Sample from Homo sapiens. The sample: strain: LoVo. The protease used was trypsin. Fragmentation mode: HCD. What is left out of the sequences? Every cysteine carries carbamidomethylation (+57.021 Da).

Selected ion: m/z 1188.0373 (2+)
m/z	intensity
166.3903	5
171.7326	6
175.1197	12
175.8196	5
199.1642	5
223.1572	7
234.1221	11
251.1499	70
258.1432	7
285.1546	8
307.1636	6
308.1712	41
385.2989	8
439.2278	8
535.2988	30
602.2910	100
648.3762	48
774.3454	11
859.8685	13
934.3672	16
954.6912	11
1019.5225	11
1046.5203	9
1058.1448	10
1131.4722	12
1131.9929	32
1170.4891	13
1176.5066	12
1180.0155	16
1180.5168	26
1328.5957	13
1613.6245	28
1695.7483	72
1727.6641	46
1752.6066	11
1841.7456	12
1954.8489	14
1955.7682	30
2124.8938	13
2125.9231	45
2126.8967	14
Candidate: LHGLNINYNCEICGN[Deamidated]YTYR
Reliability: high
Chemical formula: C102H151N29O33S2 | Theoretical neutral mass: 2374.0471 Da | Precursor error: +5.5 ppm | Backbone bonds with an ion: 13 of 18 | From protein: Splicing factor 3A subunit 3 (SF3A3, Q12874) | Residues the ladder does not order: L4-N5, Y8-C10, G14-N15, T17-Y18
Fragment matches: y1 (175.1197), a2 (223.1572), b2 (251.1499), internal-GLN (285.1546), b3 (308.1712), y3 (439.2278), b5 (535.2988), y4 (602.2910), b6 (648.3762), y6 (774.3454), y7 (934.3672), y18^2 (1131.4722), y9 (1176.5066), b11 (1328.5957), y12 (1613.6245), y13 (1727.6641), y17 (2124.8938)